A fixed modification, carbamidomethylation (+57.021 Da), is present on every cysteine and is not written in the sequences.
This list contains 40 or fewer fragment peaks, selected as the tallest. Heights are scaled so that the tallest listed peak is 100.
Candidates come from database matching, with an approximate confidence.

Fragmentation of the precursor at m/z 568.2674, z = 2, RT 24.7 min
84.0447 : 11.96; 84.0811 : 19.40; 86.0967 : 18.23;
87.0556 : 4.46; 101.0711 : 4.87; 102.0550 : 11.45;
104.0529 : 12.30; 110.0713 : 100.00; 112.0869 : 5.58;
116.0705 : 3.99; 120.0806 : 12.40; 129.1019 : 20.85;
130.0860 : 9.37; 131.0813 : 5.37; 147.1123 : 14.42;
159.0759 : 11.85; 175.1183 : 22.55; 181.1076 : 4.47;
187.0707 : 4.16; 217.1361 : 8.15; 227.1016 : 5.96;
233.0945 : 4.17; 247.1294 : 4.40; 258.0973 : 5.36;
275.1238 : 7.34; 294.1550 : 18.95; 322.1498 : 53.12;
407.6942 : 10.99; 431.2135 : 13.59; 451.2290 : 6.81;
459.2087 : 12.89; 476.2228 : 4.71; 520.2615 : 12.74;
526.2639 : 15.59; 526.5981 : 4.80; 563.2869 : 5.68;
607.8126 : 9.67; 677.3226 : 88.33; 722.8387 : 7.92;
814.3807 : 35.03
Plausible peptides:
1. [+42.0106]-AAHHPEFER (firm, 99%)
PTMs: acetylation on the N-terminus; Elemental formula: C50H70N16O15; Error: -0.4 ppm; Matched intensity: 67%; Bond coverage: 5 of 8; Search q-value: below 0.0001; Taxon: Sparus aurata; Observed mass: 1134.520 Da
Fragment ions:
imm. E-18: 84.04
imm. E: 102.06
imm. H: 110.07
imm. R-17: 112.09
imm. F: 120.08
y_1: 175.12
internal-PE: 227.10
internal-HH-28: 247.13
internal-HH: 275.12
a_3: 294.16
b_3: 322.15
y_6(2+): 407.69
a_4: 431.21
y_3: 451.23
b_4: 459.21
y_7(2+): 476.22
y_5: 677.32
y_6: 814.38

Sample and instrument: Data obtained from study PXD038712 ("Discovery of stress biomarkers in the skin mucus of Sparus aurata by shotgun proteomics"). The sample was taken from Sparus aurata. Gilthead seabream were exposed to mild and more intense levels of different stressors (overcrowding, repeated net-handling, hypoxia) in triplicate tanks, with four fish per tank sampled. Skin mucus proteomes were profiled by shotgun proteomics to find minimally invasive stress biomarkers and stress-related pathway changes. Sample conditions: material: skin mucus; treatment: hypoxia. Protease used: trypsin. Tandem mass spectra were obtained on Q Exactive.